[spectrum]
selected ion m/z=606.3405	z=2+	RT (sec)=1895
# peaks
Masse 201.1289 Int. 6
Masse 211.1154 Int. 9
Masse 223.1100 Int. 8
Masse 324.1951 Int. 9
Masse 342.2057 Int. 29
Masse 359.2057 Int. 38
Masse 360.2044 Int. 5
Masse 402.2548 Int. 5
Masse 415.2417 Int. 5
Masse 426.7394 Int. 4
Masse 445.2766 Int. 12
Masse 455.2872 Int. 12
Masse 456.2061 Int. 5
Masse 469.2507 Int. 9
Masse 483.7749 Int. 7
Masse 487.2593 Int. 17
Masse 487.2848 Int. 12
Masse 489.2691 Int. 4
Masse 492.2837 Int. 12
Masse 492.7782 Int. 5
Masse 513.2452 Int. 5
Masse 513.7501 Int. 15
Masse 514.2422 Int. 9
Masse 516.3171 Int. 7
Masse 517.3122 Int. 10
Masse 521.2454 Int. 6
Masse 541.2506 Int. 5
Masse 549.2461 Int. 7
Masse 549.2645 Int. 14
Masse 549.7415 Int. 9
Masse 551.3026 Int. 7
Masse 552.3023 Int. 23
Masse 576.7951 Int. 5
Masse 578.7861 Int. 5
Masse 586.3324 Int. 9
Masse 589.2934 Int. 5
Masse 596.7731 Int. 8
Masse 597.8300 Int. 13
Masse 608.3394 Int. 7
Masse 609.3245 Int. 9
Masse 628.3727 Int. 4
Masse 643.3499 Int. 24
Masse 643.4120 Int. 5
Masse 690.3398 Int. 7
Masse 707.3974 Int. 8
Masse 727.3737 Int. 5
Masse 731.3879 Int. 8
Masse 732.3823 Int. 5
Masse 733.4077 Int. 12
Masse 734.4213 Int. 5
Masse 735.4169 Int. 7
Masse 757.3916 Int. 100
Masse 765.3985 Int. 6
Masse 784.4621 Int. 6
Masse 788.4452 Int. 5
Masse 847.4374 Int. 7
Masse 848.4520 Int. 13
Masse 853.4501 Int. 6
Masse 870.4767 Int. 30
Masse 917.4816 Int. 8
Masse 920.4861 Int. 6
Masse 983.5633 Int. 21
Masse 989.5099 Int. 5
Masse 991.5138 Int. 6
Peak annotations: {"b3-18": 324.20, "b3": 342.21, "y3": 359.21, "y8-18^2": 426.74, "b4": 455.29, "y4-18": 469.25, "y9-17^2": 483.77, "y4": 487.26, "y9^2": 492.28, "b5-17": 552.30, "y5": 586.33, "parent-17^2": 597.83, "b6-18": 608.34, "b6-17": 609.32, "y6": 643.35, "b7-18": 707.40, "y7": 757.39, "y8-17": 853.45, "y8": 870.48, "y9": 983.56}
Proposed peptide: Q(deam)VLLNGVQPSR (0.95)
Mods: deamidation on Q1
Calculated mass: 1210.6670 Da
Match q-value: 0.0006
Protein: Complement C3 (C3, Q2UVX4)
Protein's organism: Bos taurus

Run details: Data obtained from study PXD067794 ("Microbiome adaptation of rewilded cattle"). The sample was prepared from Bos taurus. Experimental condition: material: feces; setting: rewilded free-ranging herd, forest and coastal foraging; extract: microbial cell protein, in-gel tryptic digest. The sample was digested using trypsin. Source instrument: timsTOF Pro.